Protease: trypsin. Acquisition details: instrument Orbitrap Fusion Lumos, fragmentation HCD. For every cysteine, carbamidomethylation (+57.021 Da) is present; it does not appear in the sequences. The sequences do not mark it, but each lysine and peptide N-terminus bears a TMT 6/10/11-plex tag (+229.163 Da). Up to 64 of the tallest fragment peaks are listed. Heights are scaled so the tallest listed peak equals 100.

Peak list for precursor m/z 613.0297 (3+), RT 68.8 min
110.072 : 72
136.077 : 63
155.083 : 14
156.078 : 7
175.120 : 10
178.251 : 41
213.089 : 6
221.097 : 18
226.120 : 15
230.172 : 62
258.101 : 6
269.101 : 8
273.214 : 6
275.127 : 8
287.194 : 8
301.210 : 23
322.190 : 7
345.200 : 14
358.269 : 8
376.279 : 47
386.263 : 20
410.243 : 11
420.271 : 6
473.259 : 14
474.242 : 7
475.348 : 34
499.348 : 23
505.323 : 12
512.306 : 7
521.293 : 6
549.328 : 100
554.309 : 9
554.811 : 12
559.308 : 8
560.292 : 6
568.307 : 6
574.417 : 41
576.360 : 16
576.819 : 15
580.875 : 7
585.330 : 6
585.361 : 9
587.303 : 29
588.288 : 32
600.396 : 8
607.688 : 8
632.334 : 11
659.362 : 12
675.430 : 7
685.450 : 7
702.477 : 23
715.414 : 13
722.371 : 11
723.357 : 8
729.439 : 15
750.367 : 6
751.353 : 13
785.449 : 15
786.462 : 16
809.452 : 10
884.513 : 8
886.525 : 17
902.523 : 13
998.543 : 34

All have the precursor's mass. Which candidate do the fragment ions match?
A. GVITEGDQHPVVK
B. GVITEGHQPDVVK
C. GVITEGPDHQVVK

GVITEGPDHQVVK, listed as C.

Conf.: confident, 99%
Peak labels: imm(H) (110.07) | tag ion (230.17) | b1 (287.19) | a2 (358.27) | y1 (376.28) | b2 (386.26) | y5++ (420.27) | y2 (475.35) | b3 (499.35) | b9++ (568.31) | y3 (574.42) | b4 (600.40) | b10++ (632.33) | y4-NH3 (685.45) | y4 (702.48) | b5 (729.44) | b6 (786.46) | b8 (998.54)